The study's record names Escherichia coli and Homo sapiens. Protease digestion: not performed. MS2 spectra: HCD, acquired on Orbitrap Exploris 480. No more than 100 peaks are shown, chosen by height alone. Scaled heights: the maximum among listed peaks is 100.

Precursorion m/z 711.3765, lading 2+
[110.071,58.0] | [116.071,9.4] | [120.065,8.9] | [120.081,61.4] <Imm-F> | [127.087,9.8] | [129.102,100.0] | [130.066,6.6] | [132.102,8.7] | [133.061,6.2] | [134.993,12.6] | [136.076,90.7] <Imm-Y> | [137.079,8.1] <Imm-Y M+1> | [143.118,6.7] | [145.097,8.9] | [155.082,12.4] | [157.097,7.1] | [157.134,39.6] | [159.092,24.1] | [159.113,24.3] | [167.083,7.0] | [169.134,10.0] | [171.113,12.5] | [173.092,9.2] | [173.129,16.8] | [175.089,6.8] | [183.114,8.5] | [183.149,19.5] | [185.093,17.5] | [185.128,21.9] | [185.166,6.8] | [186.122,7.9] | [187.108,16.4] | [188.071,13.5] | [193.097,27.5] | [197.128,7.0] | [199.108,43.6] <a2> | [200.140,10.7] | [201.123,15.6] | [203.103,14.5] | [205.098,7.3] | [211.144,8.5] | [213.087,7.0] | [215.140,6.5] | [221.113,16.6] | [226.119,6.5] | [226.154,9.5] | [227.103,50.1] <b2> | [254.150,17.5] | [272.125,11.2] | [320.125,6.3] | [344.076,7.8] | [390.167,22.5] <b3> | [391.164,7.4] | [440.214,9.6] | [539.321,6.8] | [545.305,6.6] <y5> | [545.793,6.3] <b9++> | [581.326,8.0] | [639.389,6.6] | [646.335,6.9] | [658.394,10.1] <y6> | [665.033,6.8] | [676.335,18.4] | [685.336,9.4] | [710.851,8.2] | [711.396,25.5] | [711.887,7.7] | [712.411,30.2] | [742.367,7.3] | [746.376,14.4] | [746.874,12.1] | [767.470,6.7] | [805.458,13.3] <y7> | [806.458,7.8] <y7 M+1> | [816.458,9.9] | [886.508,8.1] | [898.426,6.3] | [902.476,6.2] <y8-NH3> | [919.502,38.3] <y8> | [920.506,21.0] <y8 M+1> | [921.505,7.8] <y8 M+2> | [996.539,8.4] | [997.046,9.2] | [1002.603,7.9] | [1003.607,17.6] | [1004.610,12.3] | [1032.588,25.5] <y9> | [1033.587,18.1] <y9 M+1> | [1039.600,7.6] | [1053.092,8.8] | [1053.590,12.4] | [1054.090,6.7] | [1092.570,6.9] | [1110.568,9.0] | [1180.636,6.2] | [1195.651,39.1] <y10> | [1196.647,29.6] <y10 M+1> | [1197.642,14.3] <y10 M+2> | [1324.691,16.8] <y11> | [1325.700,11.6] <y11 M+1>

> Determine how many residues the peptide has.
12 residues.

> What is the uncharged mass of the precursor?
The neutral mass is 1420.738 Da, from (m/z − 1.00728) × 2.

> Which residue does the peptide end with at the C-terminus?
The residue is aspartate (D).

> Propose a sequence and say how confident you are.
PEYLNFIRGVVD
Confidence: 99%

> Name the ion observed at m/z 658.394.
The peak at m/z 658.394 is the ion y6, which here means the last 6 residues (IRGVVD), charge 1+.

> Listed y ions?
y5, y6, y7, y8, y9, y10 and y11.

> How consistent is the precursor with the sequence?
Calculation gives m/z 711.3748, hence an error of +2.4 ppm.